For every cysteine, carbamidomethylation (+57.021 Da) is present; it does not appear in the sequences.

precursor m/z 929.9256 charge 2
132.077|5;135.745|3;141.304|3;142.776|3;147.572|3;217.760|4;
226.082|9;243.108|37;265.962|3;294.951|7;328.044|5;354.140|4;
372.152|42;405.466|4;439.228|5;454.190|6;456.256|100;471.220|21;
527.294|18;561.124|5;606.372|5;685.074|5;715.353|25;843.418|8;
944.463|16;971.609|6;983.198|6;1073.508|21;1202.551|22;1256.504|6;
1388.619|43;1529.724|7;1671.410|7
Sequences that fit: {"NQEVWEETQGMAPPSR": 0.99}
Modified residues: none | Calculated monoisotopic mass: 1857.8316 Da | Share of listed intensity explained: 81% | Source protein: HAUS augmin-like complex subunit 8 (HAUS8, Q9BT25) | Organism: Homo sapiens | Residues the ladder does not order: N1-Q2, G10-M11, P13-R16
Ions assigned: 226.082 [b2-NH3], 243.108 [b2], 354.140 [b3-H2O], 372.152 [b3], 439.228 [y4-NH3], 454.190 [b4-NH3], 456.256 [y4], 471.220 [b4], 527.294 [y5], 715.353 [y7], 843.418 [y8], 944.463 [y9], 1073.508 [y10], 1202.551 [y11], 1388.619 [y12]

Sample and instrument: Source species: Homo sapiens. Fragmentation used: HCD.